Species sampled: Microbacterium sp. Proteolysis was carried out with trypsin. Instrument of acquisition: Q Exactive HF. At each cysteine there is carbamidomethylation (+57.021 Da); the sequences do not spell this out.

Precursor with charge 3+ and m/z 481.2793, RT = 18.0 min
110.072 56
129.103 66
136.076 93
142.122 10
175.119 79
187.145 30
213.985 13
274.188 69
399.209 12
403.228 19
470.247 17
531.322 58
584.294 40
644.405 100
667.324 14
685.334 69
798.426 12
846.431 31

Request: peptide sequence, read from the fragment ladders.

Precursor at m/z 481.2793 and 3+, hence neutral mass 1440.816 Da.

The y ladder begins at 19.018 (water plus a proton) and is read from the C-terminus:
y1 175.119: +156.101 = R
y2 274.188: +99.069 = V
y3 403.228: +129.040 = E
y4 531.322: +128.094 = K
y5 644.405: +113.083 = L/I
Delta mass, final y ion to intact peptide (MH+): 797.42 = an unresolved gap

b ladder as read from the N-terminus, with a proton (1.007) as the base:
b 399.209: +398.202 = an unresolved gap
b 470.247: +71.038 = A
b 584.294: +114.047 = N
b 685.334: +101.040 = T
b 798.426: +113.092 = L/I

The steps fix [gap 398.202]ANTLLKEVR, where a mass stands for residues that they leave open. Mass does not tell L from I, so L stands for either.

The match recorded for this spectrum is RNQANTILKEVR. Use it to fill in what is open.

398.202 = RNQ (calculated 398.203)
Total: 1440.816 Da calculated, 1440.816 Da from the precursor.

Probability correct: 99%
Interpreted peaks:
644.405 → y5
175.119 → y1
685.334 → b6
274.188 → y2
531.322 → y4
584.294 → b5
403.228 → y3
470.247 → b4
667.324 → b6-H2O
798.426 → b7
399.209 → b3